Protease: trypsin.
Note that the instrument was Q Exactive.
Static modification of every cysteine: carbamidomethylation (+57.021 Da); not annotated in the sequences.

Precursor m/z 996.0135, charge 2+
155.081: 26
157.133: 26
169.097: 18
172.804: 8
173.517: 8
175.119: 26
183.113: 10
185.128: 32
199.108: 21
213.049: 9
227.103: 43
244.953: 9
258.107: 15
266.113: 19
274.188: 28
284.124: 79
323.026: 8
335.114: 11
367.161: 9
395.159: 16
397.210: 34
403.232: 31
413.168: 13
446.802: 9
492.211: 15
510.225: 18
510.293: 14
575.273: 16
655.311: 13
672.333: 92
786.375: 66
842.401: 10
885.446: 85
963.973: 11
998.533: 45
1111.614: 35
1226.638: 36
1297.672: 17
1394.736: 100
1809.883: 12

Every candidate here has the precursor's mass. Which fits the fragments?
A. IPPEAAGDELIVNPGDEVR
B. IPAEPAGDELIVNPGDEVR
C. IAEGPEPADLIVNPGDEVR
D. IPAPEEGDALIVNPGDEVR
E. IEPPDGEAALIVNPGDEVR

Answer: C

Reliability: secure, 99%
Fragment assignments:
mz,ion
155.081,GP internal
157.133,a2
169.097,PA internal
175.119,y1
185.128,b2
199.108,PE-CO internal
227.103,PE internal
258.107,AEG internal
266.113,EGP-H2O internal
274.188,y2
284.124,EGP internal
397.210,PADL internal
403.232,y3
413.168,EGPE internal
510.293,PADLI internal
575.273,y5
655.311,y6-NH3
672.333,y6
786.375,y7
885.446,y8
998.533,y9
1111.614,y10
1226.638,y11
1297.672,y12
1394.736,y13